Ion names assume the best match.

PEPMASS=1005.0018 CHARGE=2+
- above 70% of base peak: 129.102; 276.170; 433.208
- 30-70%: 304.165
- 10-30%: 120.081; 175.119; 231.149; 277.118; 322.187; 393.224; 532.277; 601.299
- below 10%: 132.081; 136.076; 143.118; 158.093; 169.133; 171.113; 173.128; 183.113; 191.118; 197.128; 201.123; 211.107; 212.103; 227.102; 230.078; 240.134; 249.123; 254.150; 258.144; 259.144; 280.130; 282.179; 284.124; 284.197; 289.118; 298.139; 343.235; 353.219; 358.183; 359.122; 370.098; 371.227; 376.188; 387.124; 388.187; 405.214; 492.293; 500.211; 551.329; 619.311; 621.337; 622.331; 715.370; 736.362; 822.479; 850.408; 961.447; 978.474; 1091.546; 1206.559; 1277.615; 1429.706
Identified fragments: 175.12 y1 +R; 322.19 y2 +F; 393.22 y3 +A; 492.29 y4 +V; 621.34 y5 +E; 736.36 y6 +D; 850.41 y7 +N; 978.47 y8 +Q; 1091.55 y9 +L; 1277.62 y11 +AD; 304.17 b2 +(+57.02)-VF; 433.21 b3 +E; 532.28 b4 +V; 619.31 b5 +S; 158.09 y1-NH3; 961.45 y8-NH3; 601.30 b5-H2O; 129.10 a1; 276.17 a2; 405.21 a3; 143.12 int(VA-CO); 171.11 int(VA); 173.13 int(SL-CO); 183.11 int(SL-H2O); 201.12 int(SL); 230.08 int(ND); 249.12 int(FE-CO); 277.12 int(FE); 359.12 int(NDE); 371.23 int(VSLA); 376.19 int(FEV); 120.08 imm F
Likeliest peptide: (+57.02)-VFEVSLADLQNDEVAFR, 75%

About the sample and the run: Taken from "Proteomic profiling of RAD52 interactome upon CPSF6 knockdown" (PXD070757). The sample derives from Homo sapiens. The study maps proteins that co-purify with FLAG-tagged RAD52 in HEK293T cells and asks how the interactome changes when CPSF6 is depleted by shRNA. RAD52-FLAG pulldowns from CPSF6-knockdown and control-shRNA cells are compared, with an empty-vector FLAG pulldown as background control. Sample details: strain: HEK293T; material: cells; genotype: control shRNA; treatment: RAD52-FLAG bait; extract: anti-FLAG immunoprecipitation. The protein sample was treated with trypsin for digestion. Acquired on Q Exactive with HCD.